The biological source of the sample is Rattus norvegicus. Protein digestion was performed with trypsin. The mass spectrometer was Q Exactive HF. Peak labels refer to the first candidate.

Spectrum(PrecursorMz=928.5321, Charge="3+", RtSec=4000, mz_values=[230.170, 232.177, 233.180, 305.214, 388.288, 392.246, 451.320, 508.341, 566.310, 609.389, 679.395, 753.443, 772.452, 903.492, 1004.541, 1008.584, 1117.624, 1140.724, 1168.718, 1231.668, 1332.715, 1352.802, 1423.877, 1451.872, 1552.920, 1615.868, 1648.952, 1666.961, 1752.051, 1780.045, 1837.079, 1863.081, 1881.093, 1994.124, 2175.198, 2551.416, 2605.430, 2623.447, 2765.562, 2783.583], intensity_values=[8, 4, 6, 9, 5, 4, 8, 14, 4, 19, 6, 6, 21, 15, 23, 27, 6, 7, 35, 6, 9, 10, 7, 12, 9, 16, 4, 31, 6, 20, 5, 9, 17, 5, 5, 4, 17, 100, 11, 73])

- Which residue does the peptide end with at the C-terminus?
  Lysine [K].

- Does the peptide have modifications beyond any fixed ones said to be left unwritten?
  Yes, the peptide carries a TMTpro tag on the N-terminus, a TMTpro tag on K6 and a TMTpro tag on K18.

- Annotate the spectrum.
  2783.583 parent, 1168.718 b6, 1666.961 b11, 1004.541 y6, 772.452 y4, 1780.045 b12, 609.389 y3, 1881.093 b13, 1615.868 y12, 903.492 y5, 508.341 y2, 1451.872 b9, 1352.802 b8, 1552.920 b10, 1332.715 y9, 1863.081 b13-H2O, 305.214 intact tag, 451.320 y1, 1423.877 a9, 1140.724 a6, 1752.051 a12, 1117.624 y7, 679.395 b4, 1231.668 y8, 2175.198 b15, 1994.124 b14-H2O, 392.246 b1, 566.310 b3, 1648.952 b11-H2O

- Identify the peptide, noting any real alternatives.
  [+304.2071]-SSSLGK[+304.2071]PSVTNITMYTGK[+304.2071]
How sure: 0.99
Other possibilities: none in contention

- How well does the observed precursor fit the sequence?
  Referenced to the computed m/z of 928.5313, the error is +0.9 ppm.

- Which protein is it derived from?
  von Willebrand factor A domain-containing protein 8 (Vwa8, A0A0G2K3W1), residues 1387 to 1404; the same sequence is also encoded elsewhere (other genes: 1).

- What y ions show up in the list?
  y1, y2, y3, y4, y5, y6, y7, y8, y9 and y12.